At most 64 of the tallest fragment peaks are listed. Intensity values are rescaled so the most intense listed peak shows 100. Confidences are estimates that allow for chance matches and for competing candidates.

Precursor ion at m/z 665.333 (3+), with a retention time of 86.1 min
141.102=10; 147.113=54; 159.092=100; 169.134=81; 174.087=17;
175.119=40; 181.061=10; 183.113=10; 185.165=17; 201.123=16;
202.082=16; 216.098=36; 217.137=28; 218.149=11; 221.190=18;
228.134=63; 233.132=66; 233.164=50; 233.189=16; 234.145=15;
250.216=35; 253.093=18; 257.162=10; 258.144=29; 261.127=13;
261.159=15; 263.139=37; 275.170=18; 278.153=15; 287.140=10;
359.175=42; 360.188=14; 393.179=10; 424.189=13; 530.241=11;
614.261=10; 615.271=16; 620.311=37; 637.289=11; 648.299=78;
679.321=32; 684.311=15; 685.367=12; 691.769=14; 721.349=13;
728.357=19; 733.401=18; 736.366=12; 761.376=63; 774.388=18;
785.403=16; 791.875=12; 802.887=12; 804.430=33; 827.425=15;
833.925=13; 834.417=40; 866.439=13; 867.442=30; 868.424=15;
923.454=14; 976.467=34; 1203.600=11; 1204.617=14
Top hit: INMLNVWFSQIGNSDQK
Posterior probability: 99%
Other candidates: none close
Mods: none
Molecular formula: C88H136N24O27S
Share of listed intensity explained: 31%
Backbone bonds with an ion: 8 of 16
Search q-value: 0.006
Measured neutral mass: 1992.977 Da
Residues whose order the peaks leave open: I1-N2, L4-V6, W7-F8, S9-Q10, G12-D15
Fragment assignments:
ion	m/z
y1	147.113
y2	275.170
y6	648.299
y7	761.376
y9	976.467
b2	228.134
b3	359.175
b6	685.367
y2-H2O	257.162
y2-NH3	258.144
Imm-W	159.092

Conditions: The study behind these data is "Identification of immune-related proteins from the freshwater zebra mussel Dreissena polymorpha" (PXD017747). Taxonomy: Dreissena polymorpha. Proteins were digested with trypsin. MS used: Q Exactive HF.